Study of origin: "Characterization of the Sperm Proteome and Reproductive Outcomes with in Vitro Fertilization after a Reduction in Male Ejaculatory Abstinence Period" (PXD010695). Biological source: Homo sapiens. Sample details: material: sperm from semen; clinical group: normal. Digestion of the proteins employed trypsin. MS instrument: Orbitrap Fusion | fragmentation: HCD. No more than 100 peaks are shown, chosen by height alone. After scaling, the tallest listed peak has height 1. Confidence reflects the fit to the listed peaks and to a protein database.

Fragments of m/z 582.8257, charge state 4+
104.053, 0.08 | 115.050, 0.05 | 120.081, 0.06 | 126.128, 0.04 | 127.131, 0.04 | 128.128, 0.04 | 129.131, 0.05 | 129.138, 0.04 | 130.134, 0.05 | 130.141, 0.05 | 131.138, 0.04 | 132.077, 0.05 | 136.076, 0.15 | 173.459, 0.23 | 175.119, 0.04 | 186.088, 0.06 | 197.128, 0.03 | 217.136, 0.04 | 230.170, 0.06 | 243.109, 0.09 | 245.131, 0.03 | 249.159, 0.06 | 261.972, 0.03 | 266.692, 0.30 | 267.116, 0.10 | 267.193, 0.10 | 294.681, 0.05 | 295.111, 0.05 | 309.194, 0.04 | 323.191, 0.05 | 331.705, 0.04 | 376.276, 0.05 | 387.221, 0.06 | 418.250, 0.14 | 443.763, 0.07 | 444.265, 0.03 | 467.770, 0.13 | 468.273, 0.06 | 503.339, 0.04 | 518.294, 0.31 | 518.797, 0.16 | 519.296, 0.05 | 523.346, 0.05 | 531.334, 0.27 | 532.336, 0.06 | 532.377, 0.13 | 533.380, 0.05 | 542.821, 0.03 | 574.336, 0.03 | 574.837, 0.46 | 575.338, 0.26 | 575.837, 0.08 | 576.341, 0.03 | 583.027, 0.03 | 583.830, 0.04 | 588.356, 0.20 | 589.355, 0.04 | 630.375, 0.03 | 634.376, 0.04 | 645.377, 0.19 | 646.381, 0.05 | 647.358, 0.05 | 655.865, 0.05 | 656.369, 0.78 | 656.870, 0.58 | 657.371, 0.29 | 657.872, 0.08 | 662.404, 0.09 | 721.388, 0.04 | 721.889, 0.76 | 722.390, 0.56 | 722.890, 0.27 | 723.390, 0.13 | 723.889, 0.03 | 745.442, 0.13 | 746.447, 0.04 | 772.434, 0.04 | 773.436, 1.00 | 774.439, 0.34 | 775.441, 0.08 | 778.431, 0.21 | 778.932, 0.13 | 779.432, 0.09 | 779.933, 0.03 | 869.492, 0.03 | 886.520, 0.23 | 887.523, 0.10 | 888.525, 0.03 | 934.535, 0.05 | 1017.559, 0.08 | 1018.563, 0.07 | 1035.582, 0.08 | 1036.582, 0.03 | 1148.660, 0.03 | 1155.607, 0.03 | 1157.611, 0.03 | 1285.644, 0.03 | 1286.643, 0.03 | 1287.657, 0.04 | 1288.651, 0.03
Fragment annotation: 175.119 -> y1 +R, 532.377 -> y2 +K[TMT6plex], 266.692 -> y2++, 934.535 -> y6, 467.770 -> y6++, 1035.582 -> y7 +T, 518.294 -> y7++, 1148.660 -> y8 +L, 574.837 -> y8++, 656.369 -> y9++ +Y, 721.889 -> y10++ +M, 778.431 -> y11++ +I, 418.250 -> b2 +[TMT6plex]-ST, 531.334 -> b3 +I, 588.356 -> b4 +G, 645.377 -> b5 +G, 773.436 -> b6 +Q, 886.520 -> b7 +I, 1017.559 -> b8 +M, 630.375 -> y3-NH3, 647.358 -> y9-H2O++, 869.492 -> b7-NH3, 503.339 -> a3, 745.442 -> a6, 115.050 -> internal-GG, 186.088 -> internal-GQ, 217.136 -> internal-IM-CO, 243.109 -> internal-GGQ, 245.131 -> internal-IM, 267.116 -> internal-MY-CO, 295.111 -> internal-MY, 104.053 -> immonium M, 136.076 -> immonium Y, 230.170 -> cleaved tag, 126.128 -> reporter ion, 127.131 -> reporter ion, 128.128 -> reporter ion, 129.131 -> reporter ion, 129.138 -> reporter ion, 130.134 -> reporter ion, 130.141 -> reporter ion, 131.138 -> reporter ion, 267.193 -> y2++ M+1, 468.273 -> y6++ M+1, 518.797 -> y7++ M+1, 519.296 -> y7++ M+2, 532.336 -> b3 M+1, 533.380 -> y2 M+1, 575.338 -> y8++ M+1, 575.837 -> y8++ M+2, 576.341 -> y8++ M+3, 589.355 -> b4 M+1, 646.381 -> b5 M+1, 656.870 -> y9++ M+1, 657.371 -> y9++ M+2, 657.872 -> y9++ M+3, 722.390 -> y10++ M+1, 722.890 -> y10++ M+2, 723.390 -> y10++ M+3, 746.447 -> a6 M+1, 774.439 -> b6 M+1, 775.441 -> b6 M+2, 778.932 -> y11++ M+1, 779.432 -> y11++ M+2, 779.933 -> y11++ M+3, 887.523 -> b7 M+1, 888.525 -> b7 M+2, 1018.563 -> b8 M+1, 1036.582 -> y7 M+1
Matches:
  [TMT6plex]-STIGGQIMYLTGMVDK[TMT6plex]R [99%]
Monoisotopic mass: 2327.2747 Da; Explained intensity: 88%; Bond coverage: 12 of 16; Organism: Homo sapiens; Measured neutral mass: 2327.274 Da; Order not fixed by the main ion series: S1-T2, G12-D15